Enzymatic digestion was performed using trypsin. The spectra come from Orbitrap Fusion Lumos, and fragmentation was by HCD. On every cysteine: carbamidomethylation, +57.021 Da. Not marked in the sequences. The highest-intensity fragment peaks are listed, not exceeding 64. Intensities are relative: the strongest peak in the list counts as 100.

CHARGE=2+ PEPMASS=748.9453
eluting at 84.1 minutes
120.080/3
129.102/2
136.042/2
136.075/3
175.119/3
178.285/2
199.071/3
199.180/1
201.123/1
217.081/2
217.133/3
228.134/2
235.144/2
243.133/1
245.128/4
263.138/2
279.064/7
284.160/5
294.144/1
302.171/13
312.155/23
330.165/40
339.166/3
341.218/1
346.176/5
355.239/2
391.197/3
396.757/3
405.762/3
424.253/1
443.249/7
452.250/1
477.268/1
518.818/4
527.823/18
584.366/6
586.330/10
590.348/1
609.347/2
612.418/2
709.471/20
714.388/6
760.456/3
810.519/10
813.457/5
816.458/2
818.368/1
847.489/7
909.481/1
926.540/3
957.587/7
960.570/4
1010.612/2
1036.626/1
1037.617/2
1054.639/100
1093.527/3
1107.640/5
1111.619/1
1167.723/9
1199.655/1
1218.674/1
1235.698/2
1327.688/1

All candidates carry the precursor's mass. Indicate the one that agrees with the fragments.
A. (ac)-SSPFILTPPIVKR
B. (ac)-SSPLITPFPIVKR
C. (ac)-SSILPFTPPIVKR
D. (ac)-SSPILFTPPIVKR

C

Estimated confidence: 99%
What each peak is:
175.119: y1
612.418: y5
709.471: y6
355.239: y6^2
810.519: y7
405.762: y7^2
957.587: y8
1054.639: y9
527.823: y9^2
1167.723: y10
584.366: y10^2
217.081: b2
330.165: b3
443.249: b4
396.757: y7-18^2
1036.626: y9-18
1037.617: y9-17
518.818: y9-18^2
199.071: b2-18
312.155: b3-18
302.171: a3
201.123: internal SI
217.133: internal PF-28
245.128: internal PF
346.176: internal PFT
120.080: immonium F